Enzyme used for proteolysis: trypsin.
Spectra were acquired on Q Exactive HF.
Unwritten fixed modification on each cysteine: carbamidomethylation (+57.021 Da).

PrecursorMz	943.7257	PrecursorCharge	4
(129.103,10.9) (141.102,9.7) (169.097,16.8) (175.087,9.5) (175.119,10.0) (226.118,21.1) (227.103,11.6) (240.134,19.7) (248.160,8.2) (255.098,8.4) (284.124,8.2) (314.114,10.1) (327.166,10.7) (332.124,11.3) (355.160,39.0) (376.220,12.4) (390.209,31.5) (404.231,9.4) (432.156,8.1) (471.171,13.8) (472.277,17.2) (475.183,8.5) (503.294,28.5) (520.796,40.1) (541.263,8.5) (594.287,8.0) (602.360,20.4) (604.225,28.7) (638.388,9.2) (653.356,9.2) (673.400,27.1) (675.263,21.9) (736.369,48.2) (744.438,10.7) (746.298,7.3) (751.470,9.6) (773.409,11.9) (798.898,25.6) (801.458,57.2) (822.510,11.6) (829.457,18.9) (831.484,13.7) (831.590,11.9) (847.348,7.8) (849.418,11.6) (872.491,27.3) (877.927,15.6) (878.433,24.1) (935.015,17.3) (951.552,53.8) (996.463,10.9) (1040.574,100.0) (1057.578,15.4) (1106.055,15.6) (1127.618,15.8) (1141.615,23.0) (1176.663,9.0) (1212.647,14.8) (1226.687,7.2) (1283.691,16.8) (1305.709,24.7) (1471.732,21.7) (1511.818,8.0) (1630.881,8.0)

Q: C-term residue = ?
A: Arginine, i.e. R.

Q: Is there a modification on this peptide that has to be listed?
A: Nope.

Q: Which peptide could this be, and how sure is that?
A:
1) ALEKPVLAEPQEPAASVDTAGPEPSCSPAAGAAVLSQR | confident, 99%

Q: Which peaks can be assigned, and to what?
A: 141.10 (internal-PA-CO) | 169.10 (internal-PA) | 175.12 (y(1)) | 226.12 (internal-PQ) | 227.10 (internal-EP) | 240.13 (internal-PAA) | 284.12 (internal-GPE) | 327.17 (internal-PAAS) | 355.16 (internal-EPQ) | 390.21 (y(3)) | 432.16 (internal-PSCS) | 503.29 (y(4)) | 520.80 (y(11)++) | 541.26 (internal-PAASVD) | 594.29 (internal-PQEPAA) | 602.36 (y(5)) | 638.39 (b(6)) | 653.36 (b(12)++) | 673.40 (y(6)) | 736.37 (y(15)++) | 744.44 (y(7)) | 751.47 (b(7)) | 801.46 (y(8)) | 822.51 (b(8)) | 849.42 (y(17)++) | 872.49 (y(9)) | 877.93 (y(18)++) | 878.43 (y(18)++ M+1) | 951.55 (b(9)) | 1127.62 (y(12)) | 1176.66 (b(11)) | 1305.71 (b(12)) | 1471.73 (y(15))

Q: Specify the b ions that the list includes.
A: b6, b7, b8, b9, b11 and b12.

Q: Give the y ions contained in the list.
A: y1, y3, y4, y5, y6, y7, y8, y9, y11, y12, y15, y17 and y18.

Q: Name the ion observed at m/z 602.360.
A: It is y(5) at m/z 602.360: the last 5 residues (VLSQR), charge 1+.